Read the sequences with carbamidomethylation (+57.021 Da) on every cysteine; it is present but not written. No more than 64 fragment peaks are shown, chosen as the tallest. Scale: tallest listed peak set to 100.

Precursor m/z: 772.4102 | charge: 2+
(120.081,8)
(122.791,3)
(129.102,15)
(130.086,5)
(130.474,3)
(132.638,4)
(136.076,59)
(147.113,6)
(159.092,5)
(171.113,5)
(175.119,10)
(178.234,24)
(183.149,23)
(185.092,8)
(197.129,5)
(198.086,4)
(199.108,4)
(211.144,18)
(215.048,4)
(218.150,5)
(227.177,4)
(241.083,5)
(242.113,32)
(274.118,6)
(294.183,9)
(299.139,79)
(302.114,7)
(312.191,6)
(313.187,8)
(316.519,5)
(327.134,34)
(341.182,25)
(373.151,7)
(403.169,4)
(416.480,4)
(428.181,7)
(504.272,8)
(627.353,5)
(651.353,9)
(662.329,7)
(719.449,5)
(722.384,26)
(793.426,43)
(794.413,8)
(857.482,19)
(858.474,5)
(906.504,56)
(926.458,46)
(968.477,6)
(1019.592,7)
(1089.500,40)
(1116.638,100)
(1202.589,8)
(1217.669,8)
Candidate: YYTPLLAAFAQSAK
ID confidence: high, 99%
Runners-up: none
PTMs: none
Elemental formula: C74H110N16O20
Calculated mass: 1542.8082 Da
Error: -1.5 ppm
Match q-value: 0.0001
Protein's organism: Trichoplusia ni
Measured neutral mass: 1542.806 Da
Order not fixed by the main ion series: A10-S12
Fragment matches: 120.081 immonium F, 129.102 y1-H2O+, 130.086 y1-NH3+, 136.076 immonium Y, 147.113 y1+, 171.113 internal-TP-CO, 183.149 internal-PL-CO, 199.108 internal-TP, 211.144 internal-PL, 218.150 y2+, 227.177 internal-LL, 294.183 internal-TPL-H2O, 299.139 a2+, 312.191 internal-TPL, 327.134 b2+, 428.181 b3+, 504.272 y5+, 651.353 y6+, 722.384 y7+, 793.426 y8+, 906.504 y9+, 1019.592 y10+, 1116.638 y11+

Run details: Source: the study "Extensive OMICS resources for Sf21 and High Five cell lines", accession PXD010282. Organisms in this study: Spodoptera frugiperda and Trichoplusia ni. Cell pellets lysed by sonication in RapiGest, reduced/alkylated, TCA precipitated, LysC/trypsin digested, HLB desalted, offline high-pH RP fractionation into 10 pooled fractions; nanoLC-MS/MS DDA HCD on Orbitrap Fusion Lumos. Sample details: strain: High Five; material: cells; extract: tryptic peptides, high pH reversed-phase prefractionated; method: MaxQuant Andromeda peak list, HCD FTMS. The digesting enzyme was trypsin. Where isotope peaks gave a fragment's charge, it was converted to its singly charged m/z.